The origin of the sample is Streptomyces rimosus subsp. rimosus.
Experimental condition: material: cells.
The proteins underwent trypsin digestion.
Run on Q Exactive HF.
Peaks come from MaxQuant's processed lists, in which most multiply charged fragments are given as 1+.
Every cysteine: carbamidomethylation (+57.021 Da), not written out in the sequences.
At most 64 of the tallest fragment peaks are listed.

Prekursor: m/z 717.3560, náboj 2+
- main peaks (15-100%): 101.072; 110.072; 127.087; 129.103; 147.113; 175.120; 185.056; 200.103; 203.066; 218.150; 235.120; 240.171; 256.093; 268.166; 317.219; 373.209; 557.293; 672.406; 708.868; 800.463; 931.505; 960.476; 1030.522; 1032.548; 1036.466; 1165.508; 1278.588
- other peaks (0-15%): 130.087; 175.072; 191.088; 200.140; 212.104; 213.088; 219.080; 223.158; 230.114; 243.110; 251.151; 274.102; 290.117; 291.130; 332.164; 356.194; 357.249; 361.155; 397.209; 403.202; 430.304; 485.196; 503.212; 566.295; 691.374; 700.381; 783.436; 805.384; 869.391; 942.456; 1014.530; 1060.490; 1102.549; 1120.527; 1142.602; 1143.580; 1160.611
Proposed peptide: DSAQTMQNQLVAK, probability 99%
Modifications: none
Monoisotopic mass: 1432.6980 Da
Precursor error: -0.4 ppm
Backbone bonds with an ion: 10 of 12
Protein: Tellurite resistance protein TerB (SRIMR7_20440, A0ABY3Z327)
Neutral mass: 1432.697 Da
Peak labels:
101.072  imm Q
129.103  y1-H2O
130.087  y1-NH3
147.113  y1
175.072  a2
185.056  b2-H2O
200.140  y2-H2O
203.066  b2
218.150  y2
256.093  b3-H2O
274.102  b3
317.219  y3
356.194  internal-NQL
361.155  internal-QTM
430.304  y4
485.196  b5-H2O
503.212  b5
672.406  y6
783.436  y7-NH3
800.463  y7
931.505  y8
1032.548  y9
1142.602  y10-H2O
1143.580  y10-NH3
1160.611  y10